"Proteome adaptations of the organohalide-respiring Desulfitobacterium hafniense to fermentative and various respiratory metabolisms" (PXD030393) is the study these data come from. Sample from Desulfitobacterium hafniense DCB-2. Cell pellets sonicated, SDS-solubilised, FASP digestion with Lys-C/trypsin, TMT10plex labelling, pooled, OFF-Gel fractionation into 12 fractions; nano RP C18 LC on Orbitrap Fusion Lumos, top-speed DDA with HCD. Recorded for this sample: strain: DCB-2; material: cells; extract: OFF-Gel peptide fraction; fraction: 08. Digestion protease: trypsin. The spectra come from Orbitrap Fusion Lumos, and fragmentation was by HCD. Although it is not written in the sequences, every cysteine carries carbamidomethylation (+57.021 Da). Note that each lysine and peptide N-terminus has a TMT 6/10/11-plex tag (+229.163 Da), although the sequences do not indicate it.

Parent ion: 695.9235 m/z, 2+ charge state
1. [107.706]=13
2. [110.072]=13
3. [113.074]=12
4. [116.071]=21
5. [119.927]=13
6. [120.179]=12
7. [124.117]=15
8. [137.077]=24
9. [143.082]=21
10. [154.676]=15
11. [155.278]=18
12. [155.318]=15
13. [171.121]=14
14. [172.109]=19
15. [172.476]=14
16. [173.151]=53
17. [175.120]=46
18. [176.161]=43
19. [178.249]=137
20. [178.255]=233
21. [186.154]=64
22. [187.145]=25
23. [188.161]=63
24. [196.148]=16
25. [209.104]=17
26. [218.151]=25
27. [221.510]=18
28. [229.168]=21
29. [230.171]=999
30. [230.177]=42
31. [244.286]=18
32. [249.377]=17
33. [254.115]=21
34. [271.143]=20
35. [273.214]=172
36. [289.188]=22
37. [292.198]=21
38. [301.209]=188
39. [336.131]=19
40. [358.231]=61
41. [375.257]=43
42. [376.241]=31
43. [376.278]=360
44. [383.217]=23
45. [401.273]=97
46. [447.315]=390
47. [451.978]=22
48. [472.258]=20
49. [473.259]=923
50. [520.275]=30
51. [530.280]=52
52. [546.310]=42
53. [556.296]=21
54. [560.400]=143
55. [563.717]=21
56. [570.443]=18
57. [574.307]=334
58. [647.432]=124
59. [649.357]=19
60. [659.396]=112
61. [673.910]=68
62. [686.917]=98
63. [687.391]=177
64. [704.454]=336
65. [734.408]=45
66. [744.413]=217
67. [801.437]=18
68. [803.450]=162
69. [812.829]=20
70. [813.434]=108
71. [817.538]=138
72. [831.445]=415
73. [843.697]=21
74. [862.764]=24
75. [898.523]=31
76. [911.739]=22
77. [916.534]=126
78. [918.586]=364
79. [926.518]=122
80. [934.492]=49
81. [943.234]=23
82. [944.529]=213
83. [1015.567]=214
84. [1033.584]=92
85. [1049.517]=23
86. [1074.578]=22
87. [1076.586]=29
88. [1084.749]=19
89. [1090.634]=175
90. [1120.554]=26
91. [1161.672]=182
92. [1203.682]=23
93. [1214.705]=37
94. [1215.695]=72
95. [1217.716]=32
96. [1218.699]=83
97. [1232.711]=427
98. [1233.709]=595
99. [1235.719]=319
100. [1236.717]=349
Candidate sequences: {"AGDTLGSIAK": "near certain, 99%"}
Elemental formula: C55[13C]8H109N13[15N]2O19; Backbone bonds with an ion: 9 of 9; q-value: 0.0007; Organism: Desulfitobacterium hafniense; Neutral mass: 1389.832 Da
Fragment matches:
376.278 y1+
447.315 y2+
560.400 y3+
647.432 y4+
704.454 y5+
817.538 y6+
918.586 y7+
1090.634 y9+
301.209 b1+
358.231 b2+
473.259 b3+
574.307 b4+
687.391 b5+
744.413 b6+
831.445 b7+
944.529 b8+
1015.567 b9+
556.296 b4-H2O+
813.434 b7-H2O+
926.518 b8-H2O+
273.214 a1+
546.310 a4+
659.396 a5+
803.450 a7+
916.534 a8+
686.917 parent-H2O++
230.171 tag ion